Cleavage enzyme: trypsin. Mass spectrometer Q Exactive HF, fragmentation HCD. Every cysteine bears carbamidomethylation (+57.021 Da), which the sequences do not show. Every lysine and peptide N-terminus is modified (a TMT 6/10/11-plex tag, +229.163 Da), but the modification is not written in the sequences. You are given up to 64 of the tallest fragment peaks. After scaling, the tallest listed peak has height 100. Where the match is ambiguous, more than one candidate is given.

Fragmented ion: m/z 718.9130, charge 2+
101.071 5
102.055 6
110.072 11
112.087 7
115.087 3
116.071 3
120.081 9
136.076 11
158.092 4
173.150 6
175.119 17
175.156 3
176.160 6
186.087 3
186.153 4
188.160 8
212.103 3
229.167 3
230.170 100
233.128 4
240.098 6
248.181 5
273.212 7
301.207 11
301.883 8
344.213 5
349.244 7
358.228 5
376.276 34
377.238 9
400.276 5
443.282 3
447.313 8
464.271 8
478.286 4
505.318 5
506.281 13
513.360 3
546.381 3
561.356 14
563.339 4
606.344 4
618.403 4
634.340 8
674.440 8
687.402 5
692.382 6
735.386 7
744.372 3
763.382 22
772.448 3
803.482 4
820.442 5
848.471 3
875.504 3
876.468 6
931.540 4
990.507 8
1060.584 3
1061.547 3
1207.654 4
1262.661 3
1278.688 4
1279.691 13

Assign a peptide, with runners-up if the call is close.
FEQEINAK
Confidence in the match: near certain, 99%

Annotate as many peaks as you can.
101.071: imm. Q, 102.055: imm. E, 120.081: imm. F, 230.170: tag ion, 349.244: a1, 376.276: y1, 377.238: b1, 447.313: y2, 478.286: a2, 506.281: b2, 561.356: y3, 606.344: a3, 634.340: b3, 674.440: y4, 735.386: a4, 763.382: b4, 803.482: y5, 848.471: a5, 876.468: b5, 931.540: y6, 990.507: b6, 1060.584: y7, 1061.547: b7